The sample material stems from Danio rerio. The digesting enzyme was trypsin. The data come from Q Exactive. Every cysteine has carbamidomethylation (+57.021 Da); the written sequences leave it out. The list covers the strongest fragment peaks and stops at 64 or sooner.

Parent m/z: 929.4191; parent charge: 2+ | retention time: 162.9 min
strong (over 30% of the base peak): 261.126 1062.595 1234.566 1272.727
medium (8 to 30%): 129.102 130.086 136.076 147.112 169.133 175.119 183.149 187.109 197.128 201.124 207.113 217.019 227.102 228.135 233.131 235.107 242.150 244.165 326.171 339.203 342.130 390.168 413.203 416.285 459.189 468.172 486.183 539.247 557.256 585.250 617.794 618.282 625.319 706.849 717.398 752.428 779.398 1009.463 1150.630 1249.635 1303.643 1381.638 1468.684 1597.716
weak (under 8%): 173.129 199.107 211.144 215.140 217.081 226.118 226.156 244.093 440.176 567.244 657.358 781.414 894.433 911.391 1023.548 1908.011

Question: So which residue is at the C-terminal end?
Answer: Arginine, R.

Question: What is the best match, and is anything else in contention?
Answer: M[Oxidation]LESFPQDDLQEFSR, probability 0.99

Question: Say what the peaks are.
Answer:
y1: 175.119
y6: 779.398
y7: 894.433
y8: 1009.463
y10: 1234.566
y10^2: 617.794
y11: 1381.638
y12: 1468.684
y13: 1597.716
b2: 261.126
b3: 390.168
b2-CH4SO: 197.128
b3-CH4SO: 326.171
b4-CH4SO: 413.203
b4-H2O: 459.189
a2: 233.131